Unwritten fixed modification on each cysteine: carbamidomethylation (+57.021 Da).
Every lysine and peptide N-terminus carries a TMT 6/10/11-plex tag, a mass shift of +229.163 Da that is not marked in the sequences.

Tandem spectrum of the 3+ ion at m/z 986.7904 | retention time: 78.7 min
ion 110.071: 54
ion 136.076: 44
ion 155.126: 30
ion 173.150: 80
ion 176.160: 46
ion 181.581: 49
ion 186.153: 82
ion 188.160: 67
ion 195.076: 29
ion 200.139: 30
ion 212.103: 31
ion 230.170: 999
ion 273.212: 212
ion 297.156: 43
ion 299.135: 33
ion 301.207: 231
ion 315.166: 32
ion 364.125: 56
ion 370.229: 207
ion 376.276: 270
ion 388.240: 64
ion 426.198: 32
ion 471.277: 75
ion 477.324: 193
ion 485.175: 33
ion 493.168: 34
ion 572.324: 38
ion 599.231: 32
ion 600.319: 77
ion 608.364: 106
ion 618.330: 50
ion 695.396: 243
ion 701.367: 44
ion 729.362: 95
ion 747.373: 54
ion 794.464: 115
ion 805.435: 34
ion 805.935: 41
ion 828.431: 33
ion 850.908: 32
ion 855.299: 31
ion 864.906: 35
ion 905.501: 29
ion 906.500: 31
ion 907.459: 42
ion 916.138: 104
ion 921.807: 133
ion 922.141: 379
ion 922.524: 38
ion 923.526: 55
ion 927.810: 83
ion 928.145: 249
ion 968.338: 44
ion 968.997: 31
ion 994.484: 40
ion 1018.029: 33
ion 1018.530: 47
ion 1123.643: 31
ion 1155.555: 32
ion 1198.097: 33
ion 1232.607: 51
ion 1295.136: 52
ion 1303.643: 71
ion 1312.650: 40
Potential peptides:
1. ASTEEVS(ph)QERS(ph)ENSIQVSMTK, 40%
2. ASTEEVS(ph)QERSENS(ph)IQVSMTK, 35%
3. ASTEEVSQERS(ph)ENS(ph)IQVSMTK, 15%
Localization is not certain.
Protein match: Endonuclease ALBA3 (ALBA3, Q8IJX8)
Residues: 2-22
Protein's organism: Plasmodium falciparum
Neutral mass: 2957.349 Da
What each peak is (top candidate): intact tag = 230.170; a_1 = 273.212; int. NSI-H2O = 297.156; b_1 = 301.207; int. NSI = 315.166; b_2-H2O = 370.229; y_1 = 376.276; b_2 = 388.240; b_3-H2O = 471.277; y_2 = 477.324; b_4-H2O = 600.319; y_3 = 608.364; b_4 = 618.330; y_4 = 695.396; b_5-H2O = 729.362; b_5 = 747.373; y_5 = 794.464; b_6-H2O = 828.431; y_6-NH3 = 905.501; y_6-NH3+i = 906.500; y_6 = 922.524

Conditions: Material from Plasmodium falciparum 3D7 was analysed. Sample details: strain: 3D7 DiCre PP7-HA:loxP; material: schizonts (saponin-lysed parasite pellet); medium: RPMI 1640 with Albumax II in human erythrocytes; extract: SMOAC phosphopeptide enrichment, basic reversed-phase fractionation; tmt channels: vehicle (DMSO) vs rapamycin-induced PP7 disruption, 5 each; fraction: fraction 4. Digestion protease: trypsin. Instrument used: Orbitrap Eclipse. Fragmentation used: HCD.